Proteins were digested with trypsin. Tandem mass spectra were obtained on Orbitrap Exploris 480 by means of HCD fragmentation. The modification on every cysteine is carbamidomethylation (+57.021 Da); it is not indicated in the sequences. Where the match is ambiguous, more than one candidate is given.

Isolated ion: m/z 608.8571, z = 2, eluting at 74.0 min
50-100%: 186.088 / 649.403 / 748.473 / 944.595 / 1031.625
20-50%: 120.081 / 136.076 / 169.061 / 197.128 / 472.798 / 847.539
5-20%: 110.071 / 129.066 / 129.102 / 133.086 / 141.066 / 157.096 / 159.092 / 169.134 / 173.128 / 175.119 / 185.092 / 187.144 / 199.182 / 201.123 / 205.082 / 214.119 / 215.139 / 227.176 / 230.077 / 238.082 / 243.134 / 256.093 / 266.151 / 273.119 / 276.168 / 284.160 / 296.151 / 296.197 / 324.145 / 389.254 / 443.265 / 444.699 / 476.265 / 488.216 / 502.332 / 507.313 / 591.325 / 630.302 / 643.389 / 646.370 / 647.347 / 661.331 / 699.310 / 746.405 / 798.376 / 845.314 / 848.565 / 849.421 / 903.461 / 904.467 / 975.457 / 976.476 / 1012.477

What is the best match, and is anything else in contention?
GQSPVVFILTR
Confidence: 99%

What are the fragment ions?
mz,ion
120.081,immonium F
157.096,internal-SP-CO
169.061,b2-NH3
169.134,internal-PV-CO
175.119,y1
185.092,internal-SP
186.088,b2
187.144,internal-LT-CO
197.128,internal-PV
199.182,internal-IL-CO
215.139,internal-LT
227.176,internal-IL
256.093,b3-NH3
266.151,internal-SPV-H2O
273.119,b3
276.168,y2
284.160,internal-SPV
296.197,internal-PVV
389.254,y3
443.265,internal-PVVF
472.798,y8^2
502.332,y4
507.313,y9-H2O^2
649.403,y5
748.473,y6
847.539,y7
944.595,y8
1031.625,y9

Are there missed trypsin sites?
No.

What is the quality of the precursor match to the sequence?
The mass error is +1.7 ppm, as the calculated m/z is 608.8561.

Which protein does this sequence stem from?
E3 ubiquitin-protein ligase RNF213 (Rnf213, E9Q555), residues 4520 to 4530; it is shared, with other genes numbering 1.

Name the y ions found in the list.
y1, y2, y3, y4, y5, y6, y7, y8 and y9.